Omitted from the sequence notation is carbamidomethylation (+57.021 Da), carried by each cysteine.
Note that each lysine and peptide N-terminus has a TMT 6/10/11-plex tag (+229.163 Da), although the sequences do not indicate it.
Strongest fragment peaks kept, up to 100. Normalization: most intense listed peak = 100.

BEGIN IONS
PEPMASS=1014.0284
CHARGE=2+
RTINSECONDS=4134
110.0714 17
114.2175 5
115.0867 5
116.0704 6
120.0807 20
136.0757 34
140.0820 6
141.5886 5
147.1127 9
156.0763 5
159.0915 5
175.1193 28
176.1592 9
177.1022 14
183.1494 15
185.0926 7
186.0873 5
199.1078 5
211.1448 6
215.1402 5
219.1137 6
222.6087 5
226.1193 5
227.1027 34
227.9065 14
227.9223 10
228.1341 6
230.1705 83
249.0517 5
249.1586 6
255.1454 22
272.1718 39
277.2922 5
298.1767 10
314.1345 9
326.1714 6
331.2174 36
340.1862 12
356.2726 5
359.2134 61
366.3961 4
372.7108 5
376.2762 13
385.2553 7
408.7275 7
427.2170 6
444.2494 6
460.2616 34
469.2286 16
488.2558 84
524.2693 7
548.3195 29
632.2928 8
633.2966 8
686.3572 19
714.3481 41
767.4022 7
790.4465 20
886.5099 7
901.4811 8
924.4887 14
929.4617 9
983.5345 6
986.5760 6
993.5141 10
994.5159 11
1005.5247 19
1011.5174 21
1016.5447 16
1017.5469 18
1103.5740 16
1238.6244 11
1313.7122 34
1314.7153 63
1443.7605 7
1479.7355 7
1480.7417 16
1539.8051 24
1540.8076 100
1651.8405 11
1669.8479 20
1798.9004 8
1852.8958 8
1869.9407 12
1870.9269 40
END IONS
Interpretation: EEPEPLSPELEYIPR, probability 99%
Modifications: only the fixed ones
Precursor mass error: -1.9 ppm
Cleavages seen: 10 of 14
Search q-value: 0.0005
Source protein: Probable thioesterase PNKD (PNKD, Q8N490)
Residues: 51-65
Taxon: Homo sapiens
Observed mass: 2026.042 Da
Order taken from the database: P3-E4, P5-L6, P8-E9, L10-E11
Matched peaks: 175.1193 = y1; 272.1718 = y2; 385.2553 = y3; 548.3195 = y4; 790.4465 = y6; 1016.5447 = y8; 1103.5740 = y9; 1313.7122 = y11; 1539.8051 = y13; 359.2134 = b1; 488.2558 = b2; 714.3481 = b4; 924.4887 = b6; 1011.5174 = b7; 1479.7355 = b11; 255.1454 = y2-NH3; 901.4811 = y7-H2O; 993.5141 = b7-H2O; 331.2174 = a1; 460.2616 = a2; 686.3572 = a4; 1005.5247 = p-NH3²⁺; 183.1494 = internal-PL-CO; 185.0926 = internal-SP; 199.1078 = internal-EP-CO; 211.1448 = internal-PL; 227.1027 = internal-EP; 298.1767 = internal-PLS; 314.1345 = internal-SPE; 340.1862 = internal-EPL; 427.2170 = internal-EPLS; 469.2286 = internal-PELE; 524.2693 = internal-PEPLS; 632.2928 = internal-PELEY; 136.0757 = imm. Y; 230.1705 = cleaved tag; 994.5159 = b7-H2O 13C; 1017.5469 = y8 13C

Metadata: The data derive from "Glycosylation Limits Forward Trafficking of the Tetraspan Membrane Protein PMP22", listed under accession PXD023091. Sample from Homo sapiens. Conditions of this sample: strain: HEK293; material: cell lysate; treatment: anti-myc co-immunoprecipitation (PMP22 bait); extract: anti-myc immunoprecipitate; method: TMT 6-plex, MudPIT LC-MS/MS. Protease for the digest: trypsin. The peptide ions were fragmented by HCD.